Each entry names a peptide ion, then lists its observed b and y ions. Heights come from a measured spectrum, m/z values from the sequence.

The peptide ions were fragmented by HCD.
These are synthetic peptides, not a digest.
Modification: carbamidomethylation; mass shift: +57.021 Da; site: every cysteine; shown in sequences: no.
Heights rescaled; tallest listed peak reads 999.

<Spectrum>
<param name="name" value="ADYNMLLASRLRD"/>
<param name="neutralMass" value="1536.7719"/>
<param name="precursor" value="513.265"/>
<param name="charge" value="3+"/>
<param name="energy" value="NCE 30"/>
<mz_values>187.071 350.135 359.204 415.746 464.178 472.288 537.808 594.830 676.361 733.875</mz_values>
<intensity_values>140 20 60 160 10 300 480 739 999 410</intensity_values>
<assignment>"b2" "b3" "y6^2" "y7^2" "b4" "y8^2" "y9^2" "y10^2" "y11^2" "y12^2"</assignment>
</Spectrum>

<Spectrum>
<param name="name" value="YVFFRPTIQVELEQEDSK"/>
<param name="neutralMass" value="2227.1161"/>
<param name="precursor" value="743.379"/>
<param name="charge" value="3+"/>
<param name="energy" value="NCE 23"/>
<mz_values>234.145 263.139 349.172 410.207 424.703 478.214 489.225 538.759 576.814 602.788 606.273 626.348 690.869 713.377 735.316 747.411 758.380 811.932 836.431 848.400 909.965 911.477 977.442 983.499 1024.562 1033.034 1076.511 1152.620 1204.569 1251.688</mz_values>
<intensity_values>32 319 21 32 11 21 11 42 149 32 53 85 85 32 106 32 21 11 53 106 149 11 138 999 53 42 96 42 11 21</intensity_values>
<assignment>"y2" "b2" "y3" "b3" "y7^2" "y4" "y8^2" "y9^2" "b9^2" "y10^2" "y5" "b10^2" "b11^2" "b5" "y6" "b12^2" "y13^2" "b13^2" "y14^2" "y7" "y15^2" "b7" "y8" "y16^2" "b8" "y17^2" "y9" "b9" "y10" "b10"</assignment>
</Spectrum>

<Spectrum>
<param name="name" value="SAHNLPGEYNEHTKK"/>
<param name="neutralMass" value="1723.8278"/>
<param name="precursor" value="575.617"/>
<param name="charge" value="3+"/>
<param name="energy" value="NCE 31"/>
<mz_values>147.113 159.076 257.161 275.208 296.135 310.661 339.172 376.255 378.704 403.693 410.178 460.235 485.225 513.314 523.262 524.757 553.267 601.794 606.768 620.315 642.357 658.336 675.297 677.337 715.357 725.821 756.400 783.887 789.868 806.379 919.463 969.442 1048.506 1083.485 1105.527 1202.580 1212.528</mz_values>
<intensity_values>160 40 30 60 210 10 20 90 50 60 250 160 20 100 999 20 40 569 20 10 80 100 30 70 100 30 160 50 40 160 100 30 20 10 50 80 20</intensity_values>
<assignment>"y1" "b2" "y4^2" "y2" "b3" "b6^2" "b7^2" "y3" "y6^2" "b8^2" "b4" "y7^2" "b9^2" "y4" "b5" "y8^2" "y9^2" "y10^2" "b11^2" "b6" "y5" "y11^2" "b12^2" "b7" "y12^2" "b13^2" "y6" "y13^2" "b14^2" "b8" "y7" "b9" "y8" "b10" "y9" "y10" "b11"</assignment>
</Spectrum>

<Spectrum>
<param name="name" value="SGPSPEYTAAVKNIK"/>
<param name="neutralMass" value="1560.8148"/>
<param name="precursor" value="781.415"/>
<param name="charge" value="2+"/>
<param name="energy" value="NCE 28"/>
<mz_values>145.061 147.113 242.114 260.197 329.146 374.240 426.198 502.335 504.298 555.241 568.819 601.403 617.346 651.820 660.862 672.440 708.362 709.388 718.304 737.899 743.477 819.352 844.525 890.389 961.426 1007.588 1060.495 1136.631 1188.589 1233.684 1302.632 1320.716 1415.717</mz_values>
<intensity_values>20 90 140 50 240 120 40 210 20 50 20 100 999 20 70 120 40 629 70 190 180 30 260 20 40 230 50 110 10 859 20 140 30</intensity_values>
<assignment>"b2" "y1" "b3" "y2" "b4" "y3" "b5" "y4" "y9^2" "b6" "y10^2" "y5" "y11^2" "b13^2" "y12^2" "y6" "b14^2" "y13^2" "b7" "y14^2" "y7" "b8" "y8" "b9" "b10" "y9" "b11" "y10" "b12" "y11" "b13" "y12" "b14"</assignment>
</Spectrum>

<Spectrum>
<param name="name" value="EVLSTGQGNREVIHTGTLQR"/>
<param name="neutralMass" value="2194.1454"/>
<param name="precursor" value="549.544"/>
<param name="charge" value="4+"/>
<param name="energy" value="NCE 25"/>
<mz_values>229.118 406.722 494.271 555.964 574.331 589.647 618.657 631.666 656.352 675.378 740.903 812.437 1042.528</mz_values>
<intensity_values>90 50 30 260 40 380 999 30 619 60 10 20 10</intensity_values>
<assignment>"b2" "y7^2" "y13^3" "y15^3" "y5" "y16^3" "y17^3" "b18^3" "y18^3" "y6" "y13^2" "y7" "b10"</assignment>
</Spectrum>

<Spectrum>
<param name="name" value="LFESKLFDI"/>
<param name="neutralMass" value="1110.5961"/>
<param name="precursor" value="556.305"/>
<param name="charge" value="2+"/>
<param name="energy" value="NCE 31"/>
<mz_values>132.102 247.129 261.160 390.202 394.197 490.758 499.763 507.281 605.329 635.376 718.413 722.408 851.451 865.482 980.509 998.519</mz_values>
<intensity_values>220 270 719 90 40 50 40 60 619 180 120 609 999 70 150 380</intensity_values>
<assignment>"y1" "y2" "b2" "b3" "y3" "b8^2" "y8^2" "y4" "b5" "y5" "b6" "y6" "y7" "b7" "b8" "y8"</assignment>
</Spectrum>

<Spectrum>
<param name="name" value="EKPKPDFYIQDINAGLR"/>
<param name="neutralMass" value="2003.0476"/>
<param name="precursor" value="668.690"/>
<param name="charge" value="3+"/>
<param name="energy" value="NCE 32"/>
<mz_values>175.119 242.150 258.145 288.203 322.198 345.224 416.262 443.741 483.293 500.283 503.256 530.305 559.798 623.827 643.389 681.340 695.372 758.416 761.388 825.436 842.441 873.962 886.474 999.558 1005.504 1118.588 1162.621 1309.690 1361.674 1424.717 1521.770</mz_values>
<intensity_values>130 60 50 20 10 160 190 30 30 20 30 569 30 10 519 40 30 959 70 60 70 100 999 210 260 100 40 20 20 10 90</intensity_values>
<assignment>"y1" "b4^2" "b2" "y2" "y6^2" "y3" "y4" "y8^2" "b4" "y9^2" "b8^2" "y5" "b9^2" "b10^2" "y6" "b11^2" "b6" "y7" "y13^2" "y14^2" "b7" "y15^2" "y8" "y9" "b8" "b9" "y10" "y11" "b11" "y12" "y13"</assignment>
</Spectrum>

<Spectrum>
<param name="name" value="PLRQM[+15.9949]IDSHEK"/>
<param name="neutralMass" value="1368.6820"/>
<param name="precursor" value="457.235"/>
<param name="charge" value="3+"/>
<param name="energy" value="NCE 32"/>
<mz_values>147.113 184.126 207.111 211.144 248.156 250.627 276.155 308.140 321.673 367.245 378.215 413.214 435.729 479.245 495.304 500.246 547.774 580.280 612.296 615.273 636.822 642.339 728.357 755.423 870.450 957.482</mz_values>
<intensity_values>330 30 10 60 160 60 250 20 390 90 40 140 150 60 110 490 140 509 110 539 999 170 140 30 130 150</intensity_values>
<assignment>"y1" "b3^2" "y3^2" "b2" "b4^2" "y4^2" "y2" "y5^2" "b5^2" "b3" "b6^2" "y3" "b7^2" "b8^2" "b4" "y4" "b9^2" "y9^2" "b10^2" "y5" "y10^2" "b5" "y6" "b6" "b7" "b8"</assignment>
</Spectrum>

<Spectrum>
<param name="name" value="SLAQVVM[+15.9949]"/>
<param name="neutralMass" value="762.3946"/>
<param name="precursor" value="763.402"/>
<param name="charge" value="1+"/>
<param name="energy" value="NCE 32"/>
<mz_values>166.053 201.123 265.122 272.160 364.190 400.219 492.249 499.287 598.356</mz_values>
<intensity_values>779 859 909 529 310 999 120 779 90</intensity_values>
<assignment>"y1" "b2" "y2" "b3" "y3" "b4" "y4" "b5" "b6"</assignment>
</Spectrum>

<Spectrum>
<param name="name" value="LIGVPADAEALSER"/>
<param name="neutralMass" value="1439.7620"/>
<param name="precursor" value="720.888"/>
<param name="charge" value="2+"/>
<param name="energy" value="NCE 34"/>
<mz_values>175.119 227.175 284.197 383.265 391.194 504.278 529.759 575.315 704.357 775.394 890.421 961.458 1058.511 1214.601</mz_values>
<intensity_values>60 300 460 20 20 20 90 90 40 200 100 80 999 160</intensity_values>
<assignment>"y1" "b2" "b3" "b4" "y3" "y4" "y10^2" "y5" "y6" "y7" "y8" "y9" "y10" "y12"</assignment>
</Spectrum>

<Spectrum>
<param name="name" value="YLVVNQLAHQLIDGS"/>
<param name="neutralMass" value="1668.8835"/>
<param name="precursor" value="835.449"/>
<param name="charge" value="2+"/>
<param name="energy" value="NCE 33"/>
<mz_values>106.050 163.071 277.155 278.098 376.223 391.182 475.292 519.790 583.819 589.334 632.325 640.362 717.393 769.384 830.477 840.421 901.514 953.505 1038.573 1081.564 1166.632 1195.607 1279.716 1294.675 1392.800 1393.743</mz_values>
<intensity_values>20 30 999 40 320 30 40 20 80 20 20 10 30 100 10 50 20 30 40 10 100 90 100 90 20 50</intensity_values>
<assignment>"y1" "y2" "b2" "y3" "b3" "y4" "b4" "b9^2" "b10^2" "b5" "y6" "b11^2" "b6" "y7" "b7" "y8" "b8" "y9" "b9" "y10" "b10" "y11" "b11" "y12" "b12" "y13"</assignment>
</Spectrum>

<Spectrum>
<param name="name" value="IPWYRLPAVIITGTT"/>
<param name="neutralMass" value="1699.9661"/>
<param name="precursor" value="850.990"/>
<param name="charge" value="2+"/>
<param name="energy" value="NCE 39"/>
<mz_values>120.066 211.144 221.113 379.182 397.223 463.766 499.285 548.819 560.287 605.350 716.388 829.472 997.562 1096.630 1141.694 1209.714 1304.757 1322.798 1423.846 1480.867 1490.837 1587.889</mz_values>
<intensity_values>140 140 170 40 60 20 190 270 30 50 270 90 310 999 20 440 30 60 20 30 40 10</intensity_values>
<assignment>"y1" "b2" "y2" "y4" "b3" "b7^2" "b8^2" "b9^2" "b4" "y6" "b5" "b6" "b8" "b9" "y11" "b10" "y12" "b11" "b12" "b13" "y13" "y14"</assignment>
</Spectrum>

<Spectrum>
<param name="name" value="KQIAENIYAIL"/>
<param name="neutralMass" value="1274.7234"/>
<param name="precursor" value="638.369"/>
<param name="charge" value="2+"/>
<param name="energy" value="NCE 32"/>
<mz_values>132.102 245.186 342.687 399.229 441.282 480.761 516.280 684.367 797.452 960.515 1031.552</mz_values>
<intensity_values>110 380 70 130 80 140 110 390 999 310 889</intensity_values>
<assignment>"y1" "y2" "b6^2" "b7^2" "b4" "b8^2" "b9^2" "b6" "b7" "b8" "b9"</assignment>
</Spectrum>

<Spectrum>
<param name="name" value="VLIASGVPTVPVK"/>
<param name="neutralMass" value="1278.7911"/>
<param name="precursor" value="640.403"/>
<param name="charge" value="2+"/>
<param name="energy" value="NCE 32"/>
<mz_values>147.113 213.160 246.181 320.705 326.244 343.234 397.281 442.302 484.313 543.350 640.403 739.471 796.493 883.525 937.572 954.562 1067.646</mz_values>
<intensity_values>90 999 20 30 250 899 60 70 10 10 879 60 200 420 10 490 220</intensity_values>
<assignment>"y1" "b2" "y2" "y6^2" "b3" "y3" "b4" "y4" "b5" "y5" "y6" "y7" "y8" "y9" "b10" "y10" "y11"</assignment>
</Spectrum>